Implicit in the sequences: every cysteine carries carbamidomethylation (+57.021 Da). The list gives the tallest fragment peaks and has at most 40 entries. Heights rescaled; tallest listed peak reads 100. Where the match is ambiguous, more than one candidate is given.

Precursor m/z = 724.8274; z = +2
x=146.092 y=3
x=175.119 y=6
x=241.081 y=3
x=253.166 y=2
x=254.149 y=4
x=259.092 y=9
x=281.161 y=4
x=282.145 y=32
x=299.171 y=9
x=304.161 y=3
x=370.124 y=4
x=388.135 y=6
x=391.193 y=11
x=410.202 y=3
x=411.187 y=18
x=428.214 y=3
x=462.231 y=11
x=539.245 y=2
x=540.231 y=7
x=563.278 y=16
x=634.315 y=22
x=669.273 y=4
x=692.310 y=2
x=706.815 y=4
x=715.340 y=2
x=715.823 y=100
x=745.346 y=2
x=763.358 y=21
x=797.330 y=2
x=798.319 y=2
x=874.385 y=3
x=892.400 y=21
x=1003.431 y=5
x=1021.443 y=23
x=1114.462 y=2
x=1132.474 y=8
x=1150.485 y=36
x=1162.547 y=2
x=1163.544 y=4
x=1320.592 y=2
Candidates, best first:
1. QK[Acetyl]EEEEATASER (low)
2. [Acetyl]-QKEEEEATASER (low)
Localization is not certain.
Measured neutral mass: 1447.640 Da
Peaks accounted for (first sequence):
mz,ion
715.82,prec-H2O++
1150.49,y10
282.15,b2-NH3
1021.44,y9
634.32,y6
763.36,y7
892.40,y8
411.19,b3-NH3
563.28,y5
391.19,y3
462.23,y4
299.17,b2
259.09,int. EE
1132.47,y10-H2O
540.23,b4-NH3
175.12,y1
388.14,int. EEE
1003.43,y9-H2O
281.16,b2-H2O
669.27,b5-NH3
370.12,int. EEE-H2O
241.08,int. EE-H2O
874.39,y8-H2O
428.21,b3
304.16,y2
410.20,b3-H2O
798.32,b6-NH3
539.25,b4-H2O
745.35,y7-H2O
1320.59,y11
797.33,b6-H2O

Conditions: Sample source (organism): Homo sapiens. Sample conditions: run type: fraction series; strain: Jurkat; material: cell lysate; extract: ubiquitinated peptides (COFRADIC enrichment); method: Q Exactive. Peptides were generated by digestion with trypsin. Method used for fragmentation: HCD.